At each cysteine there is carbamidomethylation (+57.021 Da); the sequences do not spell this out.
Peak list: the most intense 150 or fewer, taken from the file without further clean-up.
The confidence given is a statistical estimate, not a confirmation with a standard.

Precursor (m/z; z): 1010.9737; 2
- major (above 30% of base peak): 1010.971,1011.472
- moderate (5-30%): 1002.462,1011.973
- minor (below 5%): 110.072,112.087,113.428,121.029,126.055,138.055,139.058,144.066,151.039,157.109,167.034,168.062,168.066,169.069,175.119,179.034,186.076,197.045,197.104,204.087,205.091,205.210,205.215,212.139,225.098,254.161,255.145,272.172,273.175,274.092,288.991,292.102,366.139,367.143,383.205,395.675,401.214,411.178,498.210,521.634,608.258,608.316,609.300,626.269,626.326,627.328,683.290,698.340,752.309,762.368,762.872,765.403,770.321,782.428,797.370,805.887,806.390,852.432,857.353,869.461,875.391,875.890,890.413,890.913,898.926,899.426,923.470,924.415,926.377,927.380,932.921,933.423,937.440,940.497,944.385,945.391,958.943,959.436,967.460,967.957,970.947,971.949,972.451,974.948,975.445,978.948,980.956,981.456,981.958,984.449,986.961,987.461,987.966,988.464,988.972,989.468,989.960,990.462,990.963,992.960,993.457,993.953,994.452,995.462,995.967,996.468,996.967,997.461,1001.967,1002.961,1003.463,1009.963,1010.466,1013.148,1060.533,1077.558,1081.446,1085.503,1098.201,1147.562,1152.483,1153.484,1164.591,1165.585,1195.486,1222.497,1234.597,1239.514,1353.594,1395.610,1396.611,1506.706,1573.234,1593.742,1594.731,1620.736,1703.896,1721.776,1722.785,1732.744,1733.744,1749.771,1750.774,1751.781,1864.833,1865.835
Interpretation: SHWSQGSSSHASRPQEPR - almost certain
Mods: none
Molecular formula: C83H125N31O29
Precursor mass error: +3.4 ppm
Measured neutral mass: 2019.933 Da
Stretches of unproven order: P14-Q15
Identified fragments:
ion	m/z
immonium H	110.072
immonium R-17	112.087
y1-18	157.109
y1	175.119
a2	197.104
b2	225.098
y2-18	254.161
y2-17	255.145
y2	272.172
y2 isotope	273.175
y3-18	383.205
y3	401.214
b3	411.178
b4	498.210
b5-18	608.258
y5-18	608.316
y5-17	609.300
b5	626.269
y5	626.326
y5 isotope	627.328
b6	683.290
y13^2+	698.340
b7-18	752.309
y14^2+	762.368
y14^2+ isotope	762.872
y6-17	765.403
b7	770.321
y6	782.428
y15-17^2+	797.370
y15^2+	805.887
y15^2+ isotope	806.390
y7-17	852.432
b8	857.353
y7	869.461
b16^2+	875.391
b16^2+ isotope	875.890
y16-17^2+	890.413
y16-17^2+ isotope	890.913
y16^2+	898.926
y16^2+ isotope	899.426
y8-17	923.470
b9-18	926.377
b9-18 isotope	927.380
y8	940.497
b9	944.385
b9 isotope	945.391
y17-17^2+	958.943
y17^2+	967.460
y17^2+ isotope	967.957
p-18^2+	1001.967
p-17^2+	1002.462
p-17^2+ isotope	1002.961
p-17^2+ 2nd isotope	1003.463
p^2+	1010.971
p^2+ isotope	1011.472
p^2+ 2nd isotope	1011.973
y9-17	1060.533
y9	1077.558
b10	1081.446
y10-17	1147.562
b11	1152.483
b11 isotope	1153.484
y10	1164.591
y10 isotope	1165.585
b12-17	1222.497
y11-17	1234.597
b12	1239.514
b13	1395.610
b13 isotope	1396.611
y14-17	1506.706
y15-17	1593.742
b15	1620.736
a16	1721.776
a16 isotope	1722.785
b16-17	1732.744
b16-17 isotope	1733.744
b16	1749.771
b16 isotope	1750.774
b16 2nd isotope	1751.781

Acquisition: Species of origin: Homo sapiens. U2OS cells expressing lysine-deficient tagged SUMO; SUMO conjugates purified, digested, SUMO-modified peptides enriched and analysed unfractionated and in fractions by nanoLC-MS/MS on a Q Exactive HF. Recorded for this sample: strain: U2OS; material: cells; method: Q Exactive HF. The digesting enzyme was trypsin. Which fragmentation method? HCD.